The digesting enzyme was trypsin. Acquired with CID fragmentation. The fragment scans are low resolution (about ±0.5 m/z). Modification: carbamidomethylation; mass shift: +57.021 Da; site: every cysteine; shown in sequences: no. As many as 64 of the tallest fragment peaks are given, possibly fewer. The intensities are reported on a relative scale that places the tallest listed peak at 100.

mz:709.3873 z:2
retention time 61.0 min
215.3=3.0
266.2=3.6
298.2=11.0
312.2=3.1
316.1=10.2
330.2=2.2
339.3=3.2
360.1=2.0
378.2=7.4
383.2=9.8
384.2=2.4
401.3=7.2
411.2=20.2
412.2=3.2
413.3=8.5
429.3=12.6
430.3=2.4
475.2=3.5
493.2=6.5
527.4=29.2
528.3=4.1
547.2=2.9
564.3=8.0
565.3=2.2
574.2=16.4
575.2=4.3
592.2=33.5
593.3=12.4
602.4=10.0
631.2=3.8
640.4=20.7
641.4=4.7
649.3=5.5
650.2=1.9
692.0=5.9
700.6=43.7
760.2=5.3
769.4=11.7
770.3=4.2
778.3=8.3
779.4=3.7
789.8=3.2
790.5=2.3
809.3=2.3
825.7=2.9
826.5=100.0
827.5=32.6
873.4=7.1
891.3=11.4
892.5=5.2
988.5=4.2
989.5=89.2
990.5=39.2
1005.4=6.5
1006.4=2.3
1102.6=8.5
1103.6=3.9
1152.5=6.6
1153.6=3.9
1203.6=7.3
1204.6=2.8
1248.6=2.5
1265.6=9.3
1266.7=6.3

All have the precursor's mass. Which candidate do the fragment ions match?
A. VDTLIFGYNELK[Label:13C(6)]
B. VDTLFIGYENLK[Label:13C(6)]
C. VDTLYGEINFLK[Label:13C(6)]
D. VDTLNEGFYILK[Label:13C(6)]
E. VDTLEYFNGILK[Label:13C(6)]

C
Ion types: b and y; matched: 10 for A, 10 for B, 20 for C, 10 for D and 11 for E.

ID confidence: secure
Peaks accounted for:
266.2 y2
298.2 b3-H2O
316.1 b3
401.3 a4
411.2 b4-H2O
413.3 y3
429.3 b4
430.3 b4 13C
527.4 y4
528.3 y4 13C
564.3 a5
574.2 b5-H2O
592.2 b5
593.3 b5 13C
602.4 y10(2+)
631.2 b6-H2O
640.4 y5
641.4 y5 13C
649.3 b6
650.2 b6 13C
700.6 parent-H2O(2+)
769.4 y6
770.3 y6 13C
778.3 b7
779.4 b7 13C
809.3 y7-NH3
826.5 y7
827.5 y7 13C
873.4 b8-H2O
891.3 b8
892.5 b8 13C
988.5 b9-NH3
989.5 y8
990.5 y8 13C
1005.4 b9
1006.4 b9 13C
1102.6 y9
1103.6 y9 13C
1152.5 b10
1153.6 b10 13C
1203.6 y10
1204.6 y10 13C
1248.6 b11-NH3
1265.6 b11
1266.7 b11 13C